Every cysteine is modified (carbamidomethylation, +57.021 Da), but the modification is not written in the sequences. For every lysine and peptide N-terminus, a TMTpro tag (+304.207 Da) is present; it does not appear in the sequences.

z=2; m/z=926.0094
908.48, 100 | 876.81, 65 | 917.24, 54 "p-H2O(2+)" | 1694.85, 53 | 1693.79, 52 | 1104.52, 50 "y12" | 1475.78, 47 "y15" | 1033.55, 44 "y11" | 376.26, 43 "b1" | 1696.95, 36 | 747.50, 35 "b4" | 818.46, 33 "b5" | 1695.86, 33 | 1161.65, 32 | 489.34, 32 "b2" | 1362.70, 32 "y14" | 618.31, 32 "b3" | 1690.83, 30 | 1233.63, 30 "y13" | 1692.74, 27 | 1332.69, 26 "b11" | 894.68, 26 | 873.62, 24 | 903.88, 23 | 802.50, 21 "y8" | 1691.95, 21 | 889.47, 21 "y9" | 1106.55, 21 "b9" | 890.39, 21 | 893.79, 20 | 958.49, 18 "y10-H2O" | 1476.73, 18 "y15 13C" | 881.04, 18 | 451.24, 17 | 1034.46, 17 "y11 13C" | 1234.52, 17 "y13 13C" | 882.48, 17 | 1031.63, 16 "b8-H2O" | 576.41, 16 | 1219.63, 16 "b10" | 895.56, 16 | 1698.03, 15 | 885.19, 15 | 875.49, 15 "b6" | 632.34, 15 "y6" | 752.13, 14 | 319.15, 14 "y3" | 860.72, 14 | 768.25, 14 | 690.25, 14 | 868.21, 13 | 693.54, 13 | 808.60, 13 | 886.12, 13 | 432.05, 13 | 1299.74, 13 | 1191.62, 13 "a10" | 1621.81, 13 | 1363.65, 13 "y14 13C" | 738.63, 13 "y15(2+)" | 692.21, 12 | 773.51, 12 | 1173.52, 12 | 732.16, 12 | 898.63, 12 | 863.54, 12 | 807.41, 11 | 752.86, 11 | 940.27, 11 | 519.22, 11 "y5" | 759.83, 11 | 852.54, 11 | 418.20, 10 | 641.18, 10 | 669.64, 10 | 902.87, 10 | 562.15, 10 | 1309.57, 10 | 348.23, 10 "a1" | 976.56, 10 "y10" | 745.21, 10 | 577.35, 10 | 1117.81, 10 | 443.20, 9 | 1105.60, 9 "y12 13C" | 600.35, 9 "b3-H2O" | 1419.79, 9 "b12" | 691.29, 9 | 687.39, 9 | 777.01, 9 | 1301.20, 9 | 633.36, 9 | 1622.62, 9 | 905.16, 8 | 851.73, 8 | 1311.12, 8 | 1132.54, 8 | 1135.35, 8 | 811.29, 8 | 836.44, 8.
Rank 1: ALEEAGSSGILSLSGR (prob. 0.99)
Elemental formula: C72[13C]7H136N20[15N]2O28 | Theoretical neutral mass: 1850.0070 Da | Share of listed intensity explained: 40% | Bond coverage: 13 of 15 | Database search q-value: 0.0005 | Source protein: Leucine-rich repeat and calponin homology domain-containing protein 2 (LRCH2, Q5VUJ6)

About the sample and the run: The biological material was derived from Homo sapiens. Conditions of this sample: strain: HEK293; material: streptavidin pulldown of cell lysate; extract: biotinylated proteins (BASU proximity labelling, streptavidin enrichment); mixed conditions: ZIKV sfRNA-BoxB or control RNA motif, Zika virus or mock infection. Digestion was done with trypsin. Data were collected with CID fragmentation on Q Exactive HF. Expect fragment mass errors of up to 0.5 m/z.